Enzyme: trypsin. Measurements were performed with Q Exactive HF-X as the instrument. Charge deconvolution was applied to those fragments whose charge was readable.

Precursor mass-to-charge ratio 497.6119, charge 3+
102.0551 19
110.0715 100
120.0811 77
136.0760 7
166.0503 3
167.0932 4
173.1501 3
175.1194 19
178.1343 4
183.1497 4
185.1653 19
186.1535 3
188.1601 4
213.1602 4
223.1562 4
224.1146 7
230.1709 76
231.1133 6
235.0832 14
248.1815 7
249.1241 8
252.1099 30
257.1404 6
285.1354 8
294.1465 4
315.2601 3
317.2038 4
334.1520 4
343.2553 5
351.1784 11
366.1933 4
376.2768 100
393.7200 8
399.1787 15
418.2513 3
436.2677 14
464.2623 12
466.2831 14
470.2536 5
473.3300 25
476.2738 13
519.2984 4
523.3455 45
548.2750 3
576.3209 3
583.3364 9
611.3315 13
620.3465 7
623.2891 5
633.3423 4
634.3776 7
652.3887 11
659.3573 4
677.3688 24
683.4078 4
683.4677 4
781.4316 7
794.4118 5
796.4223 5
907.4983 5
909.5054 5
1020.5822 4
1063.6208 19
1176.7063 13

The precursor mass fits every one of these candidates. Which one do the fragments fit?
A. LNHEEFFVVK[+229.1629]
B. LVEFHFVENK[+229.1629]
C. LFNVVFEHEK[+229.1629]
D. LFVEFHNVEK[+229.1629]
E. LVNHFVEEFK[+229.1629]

LVNHFVEEFK[+229.1629], listed as E.

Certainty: 99%
Peak assignments:
y1: 376.2768
y2: 523.3455
y3: 652.3887
y4: 781.4316
b2: 213.1602
b4: 464.2623
b5: 611.3315
y3-H2O: 634.3776
a2: 185.1653
a4: 436.2677
a5: 583.3364
internal NH-CO: 224.1146
internal NH: 252.1099
internal HF-CO: 257.1404
internal HF: 285.1354
internal VNH: 351.1784
internal NHF: 399.1787
immonium E: 102.0551
immonium H: 110.0715
immonium F: 120.0811
cleaved tag: 230.1709